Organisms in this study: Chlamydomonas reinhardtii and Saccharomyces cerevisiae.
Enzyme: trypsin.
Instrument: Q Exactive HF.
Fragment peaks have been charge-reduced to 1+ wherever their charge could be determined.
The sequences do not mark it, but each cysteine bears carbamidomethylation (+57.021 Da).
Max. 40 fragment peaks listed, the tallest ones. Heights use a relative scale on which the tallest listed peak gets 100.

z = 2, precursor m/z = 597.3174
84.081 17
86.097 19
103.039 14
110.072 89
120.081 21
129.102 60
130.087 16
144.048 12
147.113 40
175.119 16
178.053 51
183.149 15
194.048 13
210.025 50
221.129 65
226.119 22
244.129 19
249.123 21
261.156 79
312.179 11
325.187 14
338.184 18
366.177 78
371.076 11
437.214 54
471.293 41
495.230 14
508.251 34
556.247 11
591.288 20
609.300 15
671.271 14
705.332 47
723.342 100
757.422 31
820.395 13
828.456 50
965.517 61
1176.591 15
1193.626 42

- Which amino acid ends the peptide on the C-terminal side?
  The residue is lysine (K).

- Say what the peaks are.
  immonium K-NH3	84.081
immonium L/I	86.097
immonium H	110.072
y1-H2O	129.102
y1-NH3	130.087
y1	147.113
y2-NH3	244.129
y2	261.156
internal NPI	325.187
a3	338.184
b3	366.177
b4	437.214
y4	471.293
b5	508.251
b6-H2O	591.288
b6	609.300
b7-H2O	705.332
b7	723.342
y7	757.422
b8	820.395
y8	828.456
y9	965.517
precursor	1193.626

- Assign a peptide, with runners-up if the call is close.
  [Acetyl]-SVHAATNPINK
Confidence: secure

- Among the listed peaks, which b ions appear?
  b3, b4, b5, b6, b7 and b8.

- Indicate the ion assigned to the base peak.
  The peak at m/z 723.342 is b7: the first 7 residues (SVHAATN), charge 1+.

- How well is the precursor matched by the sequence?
  Using the theoretical m/z of 597.3173, one obtains an error of +0.2 ppm.